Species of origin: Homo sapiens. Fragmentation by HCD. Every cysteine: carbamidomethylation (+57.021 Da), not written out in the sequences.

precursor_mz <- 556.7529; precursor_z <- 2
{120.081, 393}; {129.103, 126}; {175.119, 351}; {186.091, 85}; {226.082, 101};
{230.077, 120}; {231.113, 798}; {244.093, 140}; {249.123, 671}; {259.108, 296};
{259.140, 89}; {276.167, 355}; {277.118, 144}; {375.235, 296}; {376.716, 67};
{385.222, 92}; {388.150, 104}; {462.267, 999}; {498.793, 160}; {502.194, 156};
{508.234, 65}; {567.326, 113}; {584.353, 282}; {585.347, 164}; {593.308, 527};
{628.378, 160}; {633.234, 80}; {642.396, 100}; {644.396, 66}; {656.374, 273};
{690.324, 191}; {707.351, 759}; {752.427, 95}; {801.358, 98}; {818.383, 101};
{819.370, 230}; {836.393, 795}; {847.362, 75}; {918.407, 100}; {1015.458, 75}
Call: EFENMSVTR
Confidence: secure, 99%
Lower-ranked matches: none
Chemical formula: C46H73N13O17S
Calculated monoisotopic mass: 1111.4968 Da
Protein match: Serine/threonine-protein kinase PAK 4 (PAK4, O96013)
Protein positions: 88-96
Species: Homo sapiens
What each peak is: Imm-F at 120.08, y1 at 175.12, int(EN-H2O) at 226.08, int(EN) at 244.09, a2 at 249.12, b2-H2O at 259.11, y2-NH3 at 259.14, y2 at 276.17, b2 at 277.12, y3 at 375.24, b3-H2O at 388.15, y4 at 462.27, b4-H2O at 502.19, y5 at 593.31, b5-H2O at 633.23, y6-NH3 at 690.32, y6 at 707.35, y7-H2O at 818.38, y7-NH3 at 819.37, y7 at 836.39